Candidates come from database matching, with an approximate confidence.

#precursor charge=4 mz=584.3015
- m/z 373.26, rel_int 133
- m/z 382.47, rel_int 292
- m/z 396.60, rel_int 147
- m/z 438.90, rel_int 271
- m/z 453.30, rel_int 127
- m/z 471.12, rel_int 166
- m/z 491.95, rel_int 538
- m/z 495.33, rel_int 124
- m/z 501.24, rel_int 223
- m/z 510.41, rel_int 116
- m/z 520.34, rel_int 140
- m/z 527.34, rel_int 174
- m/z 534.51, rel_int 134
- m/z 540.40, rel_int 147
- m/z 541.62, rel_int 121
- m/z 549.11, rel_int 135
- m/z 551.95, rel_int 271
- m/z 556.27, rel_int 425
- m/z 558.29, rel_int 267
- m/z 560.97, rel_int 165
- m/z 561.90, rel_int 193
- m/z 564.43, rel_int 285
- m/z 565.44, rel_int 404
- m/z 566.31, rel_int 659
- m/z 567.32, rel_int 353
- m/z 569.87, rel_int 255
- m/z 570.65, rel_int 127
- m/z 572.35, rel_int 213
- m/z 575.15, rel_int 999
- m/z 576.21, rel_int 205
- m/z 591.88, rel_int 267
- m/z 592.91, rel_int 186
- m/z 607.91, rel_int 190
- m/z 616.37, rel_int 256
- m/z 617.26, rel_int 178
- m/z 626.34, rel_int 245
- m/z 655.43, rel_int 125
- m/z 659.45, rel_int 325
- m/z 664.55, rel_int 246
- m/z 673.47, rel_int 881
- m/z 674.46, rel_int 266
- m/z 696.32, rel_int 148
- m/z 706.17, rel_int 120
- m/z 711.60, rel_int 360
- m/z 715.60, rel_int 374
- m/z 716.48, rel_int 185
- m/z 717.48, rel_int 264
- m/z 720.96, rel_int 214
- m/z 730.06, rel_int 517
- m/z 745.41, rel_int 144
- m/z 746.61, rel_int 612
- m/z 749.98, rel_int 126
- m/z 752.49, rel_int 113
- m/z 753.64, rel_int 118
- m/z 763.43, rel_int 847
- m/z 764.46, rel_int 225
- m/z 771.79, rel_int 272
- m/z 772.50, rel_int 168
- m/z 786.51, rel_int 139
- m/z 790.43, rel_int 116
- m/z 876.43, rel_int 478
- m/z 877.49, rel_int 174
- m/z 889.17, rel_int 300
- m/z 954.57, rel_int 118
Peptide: PSEIMPHIYNYLIFDKPEK [99%]
Elemental formula: C110H164N24O30S; Monoisotopic mass: 2333.1766 Da; Intensity explained: 35%; Bonds covered: 12 of 18; Observed mass: 2333.177 Da; Termini: one end was not made by the enzyme; Residues the ladder does not order: S2-I4, H7-I8, Y9-N10, P17-K19
Assigned peaks: 373.26 [y3 +PEK], 501.24 [y4 +K], 616.37 [y5 +D], 763.43 [y6 +F], 876.43 [y7 +I], 715.60 [y11^2], 889.17 [y14^2 +PHI], 954.57 [y15^2 +M], 746.61 [y18^3 +SEI], 558.29 [b5], 655.43 [b6 +P], 453.30 [b8^2 +HI], 591.88 [b10^2 +YN], 673.47 [b11^2 +Y], 730.06 [b12^2 +L], 786.51 [b13^2 +I], 764.46 [y6 13C], 877.49 [y7 13C]

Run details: Experimental condition: run type: standard; material: synthetic tryptic peptide pool. These are CID spectra acquired on Orbitrap Fusion ETD. Fragments were measured at unit resolution, so match them within 0.5 m/z. Material: synthetic peptides.